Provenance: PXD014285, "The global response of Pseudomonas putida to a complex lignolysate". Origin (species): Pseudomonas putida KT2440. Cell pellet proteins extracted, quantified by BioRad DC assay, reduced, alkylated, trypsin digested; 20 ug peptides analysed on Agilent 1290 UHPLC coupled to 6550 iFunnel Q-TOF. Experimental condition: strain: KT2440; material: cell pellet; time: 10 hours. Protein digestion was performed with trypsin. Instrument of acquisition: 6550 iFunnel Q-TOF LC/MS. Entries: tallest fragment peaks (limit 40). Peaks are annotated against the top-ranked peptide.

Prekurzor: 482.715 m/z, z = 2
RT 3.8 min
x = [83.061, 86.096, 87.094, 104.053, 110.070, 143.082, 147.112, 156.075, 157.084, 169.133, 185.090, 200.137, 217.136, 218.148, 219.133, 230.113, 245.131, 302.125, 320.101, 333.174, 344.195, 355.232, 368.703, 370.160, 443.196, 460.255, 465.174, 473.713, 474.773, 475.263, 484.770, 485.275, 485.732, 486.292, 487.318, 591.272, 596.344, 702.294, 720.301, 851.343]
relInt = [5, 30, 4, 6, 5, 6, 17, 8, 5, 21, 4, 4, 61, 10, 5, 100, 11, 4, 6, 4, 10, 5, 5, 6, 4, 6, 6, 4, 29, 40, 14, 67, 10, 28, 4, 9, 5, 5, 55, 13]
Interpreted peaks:
  86.096 imm L/I
  104.053 imm M
  147.112 y1
  200.137 y2-H2O
  217.136 a2
  218.148 y2
  245.131 b2
  333.174 y3
  473.713 precursor-H2O²⁺
  702.294 y6-H2O
  720.301 y6
  851.343 y7
What it could be:
* LMEEEDAK - confident
Bonds covered: 5 of 7 | From protein: Uncharacterized protein (PP_3909, Q88G17) | Location: 7-14 | Taxon: Pseudomonas putida